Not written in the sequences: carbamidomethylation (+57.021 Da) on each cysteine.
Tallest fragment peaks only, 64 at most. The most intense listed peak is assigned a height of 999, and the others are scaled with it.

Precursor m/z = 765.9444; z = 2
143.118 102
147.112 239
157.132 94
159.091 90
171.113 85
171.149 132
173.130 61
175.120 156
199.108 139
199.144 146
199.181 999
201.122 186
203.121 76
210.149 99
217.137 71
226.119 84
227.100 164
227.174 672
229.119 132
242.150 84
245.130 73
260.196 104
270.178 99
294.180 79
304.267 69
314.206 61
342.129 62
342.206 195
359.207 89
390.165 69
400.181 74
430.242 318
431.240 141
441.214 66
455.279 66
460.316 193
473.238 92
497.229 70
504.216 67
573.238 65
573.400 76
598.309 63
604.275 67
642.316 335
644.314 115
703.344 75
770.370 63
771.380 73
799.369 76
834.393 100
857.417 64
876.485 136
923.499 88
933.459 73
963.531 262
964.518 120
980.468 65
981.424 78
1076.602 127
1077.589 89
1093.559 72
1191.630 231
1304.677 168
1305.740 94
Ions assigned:
147.112  y1 +K
260.196  y2 +L
460.316  y4 +SL
573.400  y5 +I
876.485  y7 +CE[Methyl]
963.531  y8 +S
1076.602  y9 +L
1191.630  y10 +D
227.174  b2 +LL
455.279  b4 +LD
199.181  a2
314.206  internal ISL
Matches:
1. LLLDLSCE[Methyl]ISLLK - probable
Chemical formula: C69H123N15O21S; Calculated mass: 1529.8739 Da; Precursor error: +0.2 ppm; Cleavages seen: 9 of 12; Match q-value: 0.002; Taxon: Homo sapiens; Neutral mass: 1529.874 Da

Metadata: Biological source: Homo sapiens. Recorded for this sample: material: seminal plasma; clinical group: healthy normozoospermic fertile. Digestion was done with trypsin. Measured on Q Exactive HF.